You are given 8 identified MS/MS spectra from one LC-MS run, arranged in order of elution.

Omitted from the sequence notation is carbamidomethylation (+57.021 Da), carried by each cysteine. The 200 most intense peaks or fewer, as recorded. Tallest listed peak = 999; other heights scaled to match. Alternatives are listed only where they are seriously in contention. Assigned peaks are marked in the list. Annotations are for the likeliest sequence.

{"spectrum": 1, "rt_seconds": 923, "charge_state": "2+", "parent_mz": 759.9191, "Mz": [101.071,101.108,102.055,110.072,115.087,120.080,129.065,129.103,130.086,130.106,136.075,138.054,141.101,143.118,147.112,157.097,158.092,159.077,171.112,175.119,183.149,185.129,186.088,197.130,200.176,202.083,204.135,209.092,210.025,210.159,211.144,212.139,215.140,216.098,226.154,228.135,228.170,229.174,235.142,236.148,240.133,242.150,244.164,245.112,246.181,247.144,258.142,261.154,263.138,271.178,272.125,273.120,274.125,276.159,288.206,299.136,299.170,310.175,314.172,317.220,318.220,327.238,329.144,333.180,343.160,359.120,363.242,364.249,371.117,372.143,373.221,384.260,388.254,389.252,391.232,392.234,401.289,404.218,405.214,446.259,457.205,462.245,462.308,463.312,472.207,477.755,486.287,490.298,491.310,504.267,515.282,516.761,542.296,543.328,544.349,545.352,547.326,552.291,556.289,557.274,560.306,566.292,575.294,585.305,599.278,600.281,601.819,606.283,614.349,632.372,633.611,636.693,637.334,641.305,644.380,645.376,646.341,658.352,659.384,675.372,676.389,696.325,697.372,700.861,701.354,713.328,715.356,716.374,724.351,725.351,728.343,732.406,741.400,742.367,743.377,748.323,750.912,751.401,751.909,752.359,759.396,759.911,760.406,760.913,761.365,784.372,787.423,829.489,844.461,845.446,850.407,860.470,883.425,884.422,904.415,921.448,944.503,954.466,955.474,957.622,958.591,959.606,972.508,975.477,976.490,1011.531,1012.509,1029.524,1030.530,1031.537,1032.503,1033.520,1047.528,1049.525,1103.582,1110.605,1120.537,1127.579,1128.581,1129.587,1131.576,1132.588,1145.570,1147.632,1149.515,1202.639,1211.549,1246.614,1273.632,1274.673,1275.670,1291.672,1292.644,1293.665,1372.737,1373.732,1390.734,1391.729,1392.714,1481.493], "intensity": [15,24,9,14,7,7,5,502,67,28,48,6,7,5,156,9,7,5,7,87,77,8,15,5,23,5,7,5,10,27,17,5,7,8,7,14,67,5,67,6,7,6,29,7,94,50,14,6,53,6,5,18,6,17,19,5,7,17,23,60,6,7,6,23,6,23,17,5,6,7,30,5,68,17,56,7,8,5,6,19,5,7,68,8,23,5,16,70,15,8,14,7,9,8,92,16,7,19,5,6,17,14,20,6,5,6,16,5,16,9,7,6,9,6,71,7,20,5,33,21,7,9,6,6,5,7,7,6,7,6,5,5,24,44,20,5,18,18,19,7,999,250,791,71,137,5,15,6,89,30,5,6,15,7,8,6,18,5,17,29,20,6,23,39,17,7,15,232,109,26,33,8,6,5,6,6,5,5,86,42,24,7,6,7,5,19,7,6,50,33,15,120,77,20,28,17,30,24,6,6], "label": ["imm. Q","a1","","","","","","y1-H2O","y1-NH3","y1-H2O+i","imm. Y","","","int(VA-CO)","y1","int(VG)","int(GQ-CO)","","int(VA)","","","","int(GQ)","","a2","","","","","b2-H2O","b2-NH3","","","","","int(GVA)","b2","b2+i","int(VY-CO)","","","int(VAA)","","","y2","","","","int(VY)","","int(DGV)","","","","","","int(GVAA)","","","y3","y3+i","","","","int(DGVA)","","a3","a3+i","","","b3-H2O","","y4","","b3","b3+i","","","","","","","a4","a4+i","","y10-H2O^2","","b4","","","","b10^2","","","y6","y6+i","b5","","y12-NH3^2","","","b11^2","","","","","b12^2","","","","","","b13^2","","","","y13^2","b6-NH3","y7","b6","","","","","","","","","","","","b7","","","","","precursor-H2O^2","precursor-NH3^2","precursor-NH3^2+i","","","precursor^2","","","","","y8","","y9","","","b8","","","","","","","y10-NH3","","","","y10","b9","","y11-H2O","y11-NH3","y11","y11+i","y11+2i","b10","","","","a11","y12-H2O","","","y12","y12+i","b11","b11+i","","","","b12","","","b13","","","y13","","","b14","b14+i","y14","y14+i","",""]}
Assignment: KVYVGQGQDGVAAVK, 99%

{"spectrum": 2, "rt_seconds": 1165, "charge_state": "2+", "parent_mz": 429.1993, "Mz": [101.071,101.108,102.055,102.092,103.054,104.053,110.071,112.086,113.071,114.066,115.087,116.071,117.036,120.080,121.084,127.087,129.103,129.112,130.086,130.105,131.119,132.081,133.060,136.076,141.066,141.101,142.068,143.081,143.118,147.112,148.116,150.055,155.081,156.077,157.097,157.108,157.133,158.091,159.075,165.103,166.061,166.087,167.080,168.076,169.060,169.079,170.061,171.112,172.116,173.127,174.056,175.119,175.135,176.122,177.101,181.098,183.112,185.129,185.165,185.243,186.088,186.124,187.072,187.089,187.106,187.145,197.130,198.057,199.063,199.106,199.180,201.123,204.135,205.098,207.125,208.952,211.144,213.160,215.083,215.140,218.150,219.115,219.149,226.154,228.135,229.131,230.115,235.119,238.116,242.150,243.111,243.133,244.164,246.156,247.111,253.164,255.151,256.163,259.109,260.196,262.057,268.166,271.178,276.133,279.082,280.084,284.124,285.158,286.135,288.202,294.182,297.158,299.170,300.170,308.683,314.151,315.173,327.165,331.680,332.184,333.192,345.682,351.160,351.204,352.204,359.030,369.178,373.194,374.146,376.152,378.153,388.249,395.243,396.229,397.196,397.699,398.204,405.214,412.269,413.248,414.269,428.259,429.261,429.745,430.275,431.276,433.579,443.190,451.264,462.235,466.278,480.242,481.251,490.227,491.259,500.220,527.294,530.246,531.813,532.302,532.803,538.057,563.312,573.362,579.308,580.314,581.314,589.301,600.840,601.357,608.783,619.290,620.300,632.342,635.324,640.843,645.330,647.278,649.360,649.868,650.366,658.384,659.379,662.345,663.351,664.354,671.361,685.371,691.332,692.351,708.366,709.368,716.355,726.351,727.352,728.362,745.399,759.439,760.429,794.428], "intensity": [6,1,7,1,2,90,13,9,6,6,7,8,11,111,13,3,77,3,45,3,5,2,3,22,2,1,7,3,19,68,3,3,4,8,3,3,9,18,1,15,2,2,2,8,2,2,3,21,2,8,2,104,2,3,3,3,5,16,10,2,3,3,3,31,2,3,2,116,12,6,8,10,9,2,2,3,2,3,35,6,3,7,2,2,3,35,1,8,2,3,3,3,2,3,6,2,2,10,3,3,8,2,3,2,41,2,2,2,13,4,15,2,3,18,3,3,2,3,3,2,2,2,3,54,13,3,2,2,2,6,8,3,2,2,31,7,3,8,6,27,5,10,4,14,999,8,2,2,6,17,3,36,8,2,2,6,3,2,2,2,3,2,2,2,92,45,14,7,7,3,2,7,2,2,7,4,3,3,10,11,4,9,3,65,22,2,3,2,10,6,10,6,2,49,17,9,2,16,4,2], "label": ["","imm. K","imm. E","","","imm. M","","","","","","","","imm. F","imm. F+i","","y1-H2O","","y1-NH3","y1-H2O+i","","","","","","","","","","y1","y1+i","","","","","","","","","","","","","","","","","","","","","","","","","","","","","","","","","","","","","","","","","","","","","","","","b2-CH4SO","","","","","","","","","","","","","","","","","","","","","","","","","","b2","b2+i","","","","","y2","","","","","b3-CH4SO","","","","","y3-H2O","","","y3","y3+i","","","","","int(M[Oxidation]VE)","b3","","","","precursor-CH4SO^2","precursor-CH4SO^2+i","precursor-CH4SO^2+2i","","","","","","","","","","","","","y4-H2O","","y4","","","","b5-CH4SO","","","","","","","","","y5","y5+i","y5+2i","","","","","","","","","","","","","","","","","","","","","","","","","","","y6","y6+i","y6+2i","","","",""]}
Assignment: MM[Oxidation]VEGFK, 95%

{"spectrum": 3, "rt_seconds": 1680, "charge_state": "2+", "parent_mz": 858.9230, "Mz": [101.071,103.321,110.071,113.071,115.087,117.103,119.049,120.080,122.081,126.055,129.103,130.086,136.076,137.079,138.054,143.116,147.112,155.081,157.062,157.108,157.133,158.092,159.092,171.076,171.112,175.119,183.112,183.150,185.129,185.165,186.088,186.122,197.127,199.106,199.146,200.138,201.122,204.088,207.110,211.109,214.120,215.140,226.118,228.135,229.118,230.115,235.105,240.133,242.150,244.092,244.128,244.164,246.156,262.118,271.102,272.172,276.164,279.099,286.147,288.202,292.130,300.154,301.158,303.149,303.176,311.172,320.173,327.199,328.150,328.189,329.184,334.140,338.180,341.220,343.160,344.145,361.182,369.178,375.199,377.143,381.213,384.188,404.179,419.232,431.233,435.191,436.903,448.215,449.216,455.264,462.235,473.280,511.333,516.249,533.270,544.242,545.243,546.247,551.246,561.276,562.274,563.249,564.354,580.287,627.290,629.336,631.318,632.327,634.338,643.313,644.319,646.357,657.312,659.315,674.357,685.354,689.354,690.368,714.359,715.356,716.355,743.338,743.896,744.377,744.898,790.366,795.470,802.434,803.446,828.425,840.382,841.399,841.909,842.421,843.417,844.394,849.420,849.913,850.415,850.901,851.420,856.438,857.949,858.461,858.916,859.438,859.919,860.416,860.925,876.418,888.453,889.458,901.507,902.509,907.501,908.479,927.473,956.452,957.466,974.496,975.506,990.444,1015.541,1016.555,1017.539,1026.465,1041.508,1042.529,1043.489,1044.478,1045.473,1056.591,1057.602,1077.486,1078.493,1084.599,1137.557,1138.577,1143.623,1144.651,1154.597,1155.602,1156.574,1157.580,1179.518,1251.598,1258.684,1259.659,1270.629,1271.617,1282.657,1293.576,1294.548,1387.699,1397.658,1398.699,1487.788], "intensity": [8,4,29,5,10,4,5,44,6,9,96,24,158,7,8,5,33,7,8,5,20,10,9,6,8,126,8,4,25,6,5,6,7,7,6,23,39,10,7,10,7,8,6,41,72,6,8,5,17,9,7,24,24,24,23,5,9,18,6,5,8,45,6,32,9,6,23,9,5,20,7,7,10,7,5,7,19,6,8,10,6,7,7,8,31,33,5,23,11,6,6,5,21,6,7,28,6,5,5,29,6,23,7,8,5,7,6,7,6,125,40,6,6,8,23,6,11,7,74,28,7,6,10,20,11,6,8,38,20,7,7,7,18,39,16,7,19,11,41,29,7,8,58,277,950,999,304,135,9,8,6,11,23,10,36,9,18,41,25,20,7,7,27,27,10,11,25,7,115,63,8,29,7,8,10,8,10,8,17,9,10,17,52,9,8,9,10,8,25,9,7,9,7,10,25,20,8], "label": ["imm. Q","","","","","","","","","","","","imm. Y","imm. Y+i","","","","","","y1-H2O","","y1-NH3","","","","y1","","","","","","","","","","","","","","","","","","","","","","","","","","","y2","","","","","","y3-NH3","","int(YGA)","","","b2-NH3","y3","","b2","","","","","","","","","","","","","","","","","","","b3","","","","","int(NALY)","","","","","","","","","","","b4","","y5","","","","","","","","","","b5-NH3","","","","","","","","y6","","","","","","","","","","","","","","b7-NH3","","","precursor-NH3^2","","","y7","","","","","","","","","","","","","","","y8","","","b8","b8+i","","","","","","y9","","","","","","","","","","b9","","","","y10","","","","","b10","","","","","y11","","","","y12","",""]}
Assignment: YRDQLNALYNYGAR, 99%
Likely also present: IADFNLSNQAPDNAAR [z=2] - b2 185.129, b3 300.154, y4 431.233, y6 643.313, y9 956.452, y10 1043.489, y11 1156.574

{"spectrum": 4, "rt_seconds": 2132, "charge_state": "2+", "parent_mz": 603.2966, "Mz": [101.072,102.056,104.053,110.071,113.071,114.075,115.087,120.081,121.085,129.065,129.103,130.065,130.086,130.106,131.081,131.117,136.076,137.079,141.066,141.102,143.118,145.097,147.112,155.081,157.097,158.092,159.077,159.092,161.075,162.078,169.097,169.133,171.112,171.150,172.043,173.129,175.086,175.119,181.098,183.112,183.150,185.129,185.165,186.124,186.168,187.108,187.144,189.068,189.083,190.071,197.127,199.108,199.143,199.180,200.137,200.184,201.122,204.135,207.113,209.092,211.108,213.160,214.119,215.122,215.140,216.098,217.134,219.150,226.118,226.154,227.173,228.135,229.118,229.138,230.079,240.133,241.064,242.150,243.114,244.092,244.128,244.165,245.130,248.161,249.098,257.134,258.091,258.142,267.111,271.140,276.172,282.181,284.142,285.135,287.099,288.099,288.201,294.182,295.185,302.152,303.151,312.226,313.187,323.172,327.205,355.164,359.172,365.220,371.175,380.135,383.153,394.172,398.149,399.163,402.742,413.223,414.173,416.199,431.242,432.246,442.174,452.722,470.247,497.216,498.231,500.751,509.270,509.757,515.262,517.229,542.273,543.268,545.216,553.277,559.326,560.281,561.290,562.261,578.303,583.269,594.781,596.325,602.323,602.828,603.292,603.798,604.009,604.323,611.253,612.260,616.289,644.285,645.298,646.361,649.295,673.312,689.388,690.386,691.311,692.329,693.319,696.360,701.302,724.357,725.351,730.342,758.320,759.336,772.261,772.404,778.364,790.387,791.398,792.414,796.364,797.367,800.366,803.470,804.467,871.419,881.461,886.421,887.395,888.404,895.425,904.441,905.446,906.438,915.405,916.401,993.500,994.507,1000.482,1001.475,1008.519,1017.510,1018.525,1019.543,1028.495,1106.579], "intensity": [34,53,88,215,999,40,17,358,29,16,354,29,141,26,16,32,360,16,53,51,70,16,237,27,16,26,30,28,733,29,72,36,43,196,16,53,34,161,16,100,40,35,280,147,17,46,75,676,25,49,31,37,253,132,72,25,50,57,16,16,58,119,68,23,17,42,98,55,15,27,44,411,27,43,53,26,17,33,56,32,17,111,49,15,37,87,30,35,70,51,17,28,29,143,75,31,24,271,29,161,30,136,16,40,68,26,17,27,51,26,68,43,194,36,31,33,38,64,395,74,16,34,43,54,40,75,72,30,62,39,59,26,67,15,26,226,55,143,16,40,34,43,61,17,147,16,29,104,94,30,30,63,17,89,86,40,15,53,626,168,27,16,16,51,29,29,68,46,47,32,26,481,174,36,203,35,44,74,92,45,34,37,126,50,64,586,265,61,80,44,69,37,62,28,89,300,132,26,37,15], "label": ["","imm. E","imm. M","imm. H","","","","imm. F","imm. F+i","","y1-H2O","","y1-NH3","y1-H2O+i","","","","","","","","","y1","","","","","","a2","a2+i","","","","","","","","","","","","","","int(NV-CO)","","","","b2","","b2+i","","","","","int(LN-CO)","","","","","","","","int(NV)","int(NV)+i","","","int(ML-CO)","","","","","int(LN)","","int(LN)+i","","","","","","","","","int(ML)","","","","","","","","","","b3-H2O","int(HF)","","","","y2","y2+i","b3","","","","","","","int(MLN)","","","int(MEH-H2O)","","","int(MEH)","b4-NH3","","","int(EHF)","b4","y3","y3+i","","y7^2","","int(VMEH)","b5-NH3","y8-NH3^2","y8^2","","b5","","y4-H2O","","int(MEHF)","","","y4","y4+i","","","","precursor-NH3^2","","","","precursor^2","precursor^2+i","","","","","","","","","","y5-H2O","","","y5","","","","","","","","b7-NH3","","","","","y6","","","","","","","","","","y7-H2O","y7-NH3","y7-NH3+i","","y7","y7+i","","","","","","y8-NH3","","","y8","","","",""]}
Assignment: GMLNVMEHFK, 99%

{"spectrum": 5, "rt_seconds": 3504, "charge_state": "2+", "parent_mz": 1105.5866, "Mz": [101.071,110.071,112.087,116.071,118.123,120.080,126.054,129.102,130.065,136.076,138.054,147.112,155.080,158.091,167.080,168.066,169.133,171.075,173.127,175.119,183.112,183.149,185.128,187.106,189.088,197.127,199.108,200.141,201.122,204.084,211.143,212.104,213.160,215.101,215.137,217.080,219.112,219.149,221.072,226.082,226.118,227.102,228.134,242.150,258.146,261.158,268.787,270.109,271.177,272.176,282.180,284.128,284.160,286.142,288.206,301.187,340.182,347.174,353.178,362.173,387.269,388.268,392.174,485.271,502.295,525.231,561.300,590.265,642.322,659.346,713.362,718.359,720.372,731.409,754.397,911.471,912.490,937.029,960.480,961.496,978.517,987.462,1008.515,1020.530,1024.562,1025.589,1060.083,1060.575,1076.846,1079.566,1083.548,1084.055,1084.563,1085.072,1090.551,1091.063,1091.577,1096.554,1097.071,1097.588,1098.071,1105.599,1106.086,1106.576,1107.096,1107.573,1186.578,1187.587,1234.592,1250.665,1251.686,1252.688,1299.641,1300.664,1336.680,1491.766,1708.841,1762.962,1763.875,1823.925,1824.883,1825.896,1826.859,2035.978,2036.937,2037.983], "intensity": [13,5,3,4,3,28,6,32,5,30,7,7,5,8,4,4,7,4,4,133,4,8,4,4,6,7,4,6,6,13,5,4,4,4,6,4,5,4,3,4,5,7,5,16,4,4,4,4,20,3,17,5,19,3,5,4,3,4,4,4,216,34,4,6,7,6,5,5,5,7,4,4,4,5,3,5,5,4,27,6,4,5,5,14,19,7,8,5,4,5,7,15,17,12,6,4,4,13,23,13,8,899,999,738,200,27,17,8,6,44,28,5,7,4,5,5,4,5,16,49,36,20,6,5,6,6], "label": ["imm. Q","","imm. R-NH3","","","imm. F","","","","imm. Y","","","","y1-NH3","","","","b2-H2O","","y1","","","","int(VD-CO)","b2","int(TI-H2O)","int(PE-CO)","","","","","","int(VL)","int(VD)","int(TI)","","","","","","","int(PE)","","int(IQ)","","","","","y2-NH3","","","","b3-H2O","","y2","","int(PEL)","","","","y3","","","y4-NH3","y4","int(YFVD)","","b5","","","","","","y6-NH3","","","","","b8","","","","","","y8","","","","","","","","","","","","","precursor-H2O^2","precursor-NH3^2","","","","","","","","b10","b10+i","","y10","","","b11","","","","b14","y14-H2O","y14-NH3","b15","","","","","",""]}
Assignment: STIQCLTRPELYFVDVLR, 90%

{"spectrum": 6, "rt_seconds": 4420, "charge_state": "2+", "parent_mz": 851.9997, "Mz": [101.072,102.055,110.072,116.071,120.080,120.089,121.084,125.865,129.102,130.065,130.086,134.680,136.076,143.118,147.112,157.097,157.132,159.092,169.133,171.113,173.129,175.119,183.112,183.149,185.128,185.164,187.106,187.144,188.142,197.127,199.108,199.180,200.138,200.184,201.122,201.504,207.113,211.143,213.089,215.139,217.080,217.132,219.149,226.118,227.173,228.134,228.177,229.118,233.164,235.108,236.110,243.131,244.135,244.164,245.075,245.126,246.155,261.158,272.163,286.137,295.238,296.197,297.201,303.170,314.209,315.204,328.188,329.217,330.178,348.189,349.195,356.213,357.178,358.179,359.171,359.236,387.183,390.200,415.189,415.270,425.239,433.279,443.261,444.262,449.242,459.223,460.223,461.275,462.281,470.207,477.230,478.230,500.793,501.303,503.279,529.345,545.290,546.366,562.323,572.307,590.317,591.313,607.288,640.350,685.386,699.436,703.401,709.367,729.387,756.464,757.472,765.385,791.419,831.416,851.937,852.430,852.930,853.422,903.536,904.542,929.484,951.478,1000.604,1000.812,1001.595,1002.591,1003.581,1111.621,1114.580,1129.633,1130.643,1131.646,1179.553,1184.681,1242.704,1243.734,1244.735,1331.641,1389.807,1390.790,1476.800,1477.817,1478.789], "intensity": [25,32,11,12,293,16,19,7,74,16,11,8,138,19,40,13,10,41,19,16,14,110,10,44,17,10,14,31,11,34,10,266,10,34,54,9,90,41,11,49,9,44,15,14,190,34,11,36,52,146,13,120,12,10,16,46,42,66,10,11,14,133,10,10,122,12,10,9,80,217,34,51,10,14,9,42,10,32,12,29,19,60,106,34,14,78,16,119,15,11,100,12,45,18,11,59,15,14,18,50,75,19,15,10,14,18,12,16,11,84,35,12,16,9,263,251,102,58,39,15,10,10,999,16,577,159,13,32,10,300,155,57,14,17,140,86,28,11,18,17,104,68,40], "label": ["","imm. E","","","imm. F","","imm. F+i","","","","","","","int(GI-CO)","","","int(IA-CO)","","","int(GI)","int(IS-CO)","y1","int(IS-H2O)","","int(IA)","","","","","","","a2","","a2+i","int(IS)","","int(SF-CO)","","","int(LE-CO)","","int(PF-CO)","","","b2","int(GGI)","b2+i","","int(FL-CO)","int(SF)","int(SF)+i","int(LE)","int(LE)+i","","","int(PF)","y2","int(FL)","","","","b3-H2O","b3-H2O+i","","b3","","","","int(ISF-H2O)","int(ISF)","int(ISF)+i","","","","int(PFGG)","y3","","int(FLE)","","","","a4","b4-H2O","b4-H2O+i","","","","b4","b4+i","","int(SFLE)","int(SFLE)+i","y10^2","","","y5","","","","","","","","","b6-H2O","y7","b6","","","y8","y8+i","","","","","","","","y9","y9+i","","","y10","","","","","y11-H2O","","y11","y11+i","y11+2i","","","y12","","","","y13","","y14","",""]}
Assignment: LISFLEPFGGIGIIAR, 99%

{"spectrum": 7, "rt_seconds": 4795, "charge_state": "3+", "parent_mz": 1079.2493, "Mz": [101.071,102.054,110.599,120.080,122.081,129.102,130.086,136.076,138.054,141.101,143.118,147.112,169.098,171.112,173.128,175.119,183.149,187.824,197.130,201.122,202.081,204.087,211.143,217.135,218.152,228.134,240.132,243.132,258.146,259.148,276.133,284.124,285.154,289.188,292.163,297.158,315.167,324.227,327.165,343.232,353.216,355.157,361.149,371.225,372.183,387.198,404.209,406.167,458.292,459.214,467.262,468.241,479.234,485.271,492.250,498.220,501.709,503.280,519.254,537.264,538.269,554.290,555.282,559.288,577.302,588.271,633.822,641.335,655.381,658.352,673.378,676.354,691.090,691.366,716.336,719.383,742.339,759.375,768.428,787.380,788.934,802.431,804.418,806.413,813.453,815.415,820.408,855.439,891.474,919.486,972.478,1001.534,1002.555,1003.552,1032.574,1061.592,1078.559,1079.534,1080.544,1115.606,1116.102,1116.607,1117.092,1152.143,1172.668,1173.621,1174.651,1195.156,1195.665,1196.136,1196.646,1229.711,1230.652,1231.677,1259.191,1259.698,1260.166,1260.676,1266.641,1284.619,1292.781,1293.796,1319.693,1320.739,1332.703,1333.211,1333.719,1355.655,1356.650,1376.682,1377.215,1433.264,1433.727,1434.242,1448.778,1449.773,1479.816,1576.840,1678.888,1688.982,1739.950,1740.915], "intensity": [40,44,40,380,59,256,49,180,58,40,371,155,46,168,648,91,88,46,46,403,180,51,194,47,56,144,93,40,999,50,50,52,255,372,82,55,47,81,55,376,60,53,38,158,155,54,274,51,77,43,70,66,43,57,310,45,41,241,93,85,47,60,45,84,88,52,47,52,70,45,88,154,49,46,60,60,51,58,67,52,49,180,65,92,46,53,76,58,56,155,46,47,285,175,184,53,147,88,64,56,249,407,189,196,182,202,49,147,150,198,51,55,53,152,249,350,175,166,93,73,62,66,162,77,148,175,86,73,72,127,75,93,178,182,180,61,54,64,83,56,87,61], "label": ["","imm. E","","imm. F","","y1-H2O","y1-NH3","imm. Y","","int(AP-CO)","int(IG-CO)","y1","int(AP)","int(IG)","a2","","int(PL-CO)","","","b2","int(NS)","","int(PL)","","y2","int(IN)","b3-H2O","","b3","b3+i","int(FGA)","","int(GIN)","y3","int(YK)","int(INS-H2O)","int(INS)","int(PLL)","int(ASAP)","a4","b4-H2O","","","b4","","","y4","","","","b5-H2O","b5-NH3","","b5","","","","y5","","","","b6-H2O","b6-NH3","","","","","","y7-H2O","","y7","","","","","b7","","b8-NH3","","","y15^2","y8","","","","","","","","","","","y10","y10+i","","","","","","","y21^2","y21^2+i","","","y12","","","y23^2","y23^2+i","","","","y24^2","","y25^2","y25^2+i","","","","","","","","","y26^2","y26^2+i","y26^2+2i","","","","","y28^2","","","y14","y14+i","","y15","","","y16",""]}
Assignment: SIGINSFGASAPAPLLYKEFGITVEAVVDAAK, 99%

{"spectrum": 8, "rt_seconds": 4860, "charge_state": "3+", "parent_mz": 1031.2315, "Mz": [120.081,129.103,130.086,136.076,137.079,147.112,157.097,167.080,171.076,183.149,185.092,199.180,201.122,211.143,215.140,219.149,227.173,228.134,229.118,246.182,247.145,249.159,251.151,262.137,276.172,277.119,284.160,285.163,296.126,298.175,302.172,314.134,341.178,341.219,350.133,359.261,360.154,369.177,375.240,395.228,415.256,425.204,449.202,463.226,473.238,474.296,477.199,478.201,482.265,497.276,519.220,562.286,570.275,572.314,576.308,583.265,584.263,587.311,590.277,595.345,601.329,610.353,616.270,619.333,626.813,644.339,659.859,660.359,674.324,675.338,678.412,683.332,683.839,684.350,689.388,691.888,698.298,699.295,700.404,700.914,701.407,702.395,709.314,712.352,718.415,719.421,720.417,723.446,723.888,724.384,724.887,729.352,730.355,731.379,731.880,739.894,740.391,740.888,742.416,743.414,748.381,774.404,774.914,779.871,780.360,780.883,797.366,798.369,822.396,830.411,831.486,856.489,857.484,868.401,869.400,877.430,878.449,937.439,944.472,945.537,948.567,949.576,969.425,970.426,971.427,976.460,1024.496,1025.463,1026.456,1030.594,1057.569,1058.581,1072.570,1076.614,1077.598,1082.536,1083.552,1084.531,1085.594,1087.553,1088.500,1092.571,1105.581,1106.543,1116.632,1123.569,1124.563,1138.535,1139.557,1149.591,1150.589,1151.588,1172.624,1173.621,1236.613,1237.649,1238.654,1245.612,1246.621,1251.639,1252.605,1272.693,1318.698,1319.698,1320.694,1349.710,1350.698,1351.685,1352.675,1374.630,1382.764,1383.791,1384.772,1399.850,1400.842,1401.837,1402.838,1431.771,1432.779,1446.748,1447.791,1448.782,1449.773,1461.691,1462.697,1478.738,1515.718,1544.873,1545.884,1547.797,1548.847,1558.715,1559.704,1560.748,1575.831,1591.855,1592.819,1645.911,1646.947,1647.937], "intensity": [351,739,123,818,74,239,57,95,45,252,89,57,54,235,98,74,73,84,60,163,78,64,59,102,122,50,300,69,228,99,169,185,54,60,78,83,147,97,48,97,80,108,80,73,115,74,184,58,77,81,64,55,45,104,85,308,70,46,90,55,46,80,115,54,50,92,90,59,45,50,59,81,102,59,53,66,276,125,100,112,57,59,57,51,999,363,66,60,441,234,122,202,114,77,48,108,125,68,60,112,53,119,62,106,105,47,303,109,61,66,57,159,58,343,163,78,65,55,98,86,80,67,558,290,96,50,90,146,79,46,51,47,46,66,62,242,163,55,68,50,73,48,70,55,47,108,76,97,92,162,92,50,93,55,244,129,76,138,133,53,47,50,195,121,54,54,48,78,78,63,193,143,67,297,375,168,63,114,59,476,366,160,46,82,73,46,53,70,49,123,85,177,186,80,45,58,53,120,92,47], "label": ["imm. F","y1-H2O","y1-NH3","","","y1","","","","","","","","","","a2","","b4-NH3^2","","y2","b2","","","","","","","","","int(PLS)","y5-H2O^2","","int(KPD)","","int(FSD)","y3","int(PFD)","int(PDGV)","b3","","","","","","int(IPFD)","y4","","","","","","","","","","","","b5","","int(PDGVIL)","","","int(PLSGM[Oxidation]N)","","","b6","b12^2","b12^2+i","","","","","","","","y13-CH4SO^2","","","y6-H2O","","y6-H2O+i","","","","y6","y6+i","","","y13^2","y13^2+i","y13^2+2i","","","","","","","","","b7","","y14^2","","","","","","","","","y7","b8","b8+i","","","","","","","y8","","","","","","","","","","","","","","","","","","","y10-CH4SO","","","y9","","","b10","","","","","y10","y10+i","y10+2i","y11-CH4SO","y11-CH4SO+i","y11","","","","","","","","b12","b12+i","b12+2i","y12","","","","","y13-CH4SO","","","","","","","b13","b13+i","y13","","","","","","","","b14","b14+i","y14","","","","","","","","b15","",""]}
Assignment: VFKPDGVILFSDILTPLSGM[Oxidation]NIPFDIVK, 99%

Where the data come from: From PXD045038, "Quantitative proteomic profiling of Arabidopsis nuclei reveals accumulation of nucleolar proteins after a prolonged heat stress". The sample was prepared from Arabidopsis thaliana. The study asks how heat stress changes the nuclear proteome of Arabidopsis seedlings. Nuclei were isolated from 15-day-old Col-0 seedlings at 22 °C, after 37 °C for 4 h or 24 h, and after 24 h recovery at 22 °C, with three biological replicates each, and analysed by label-free quantification. Digested with trypsin. Data were collected on Q Exactive Plus.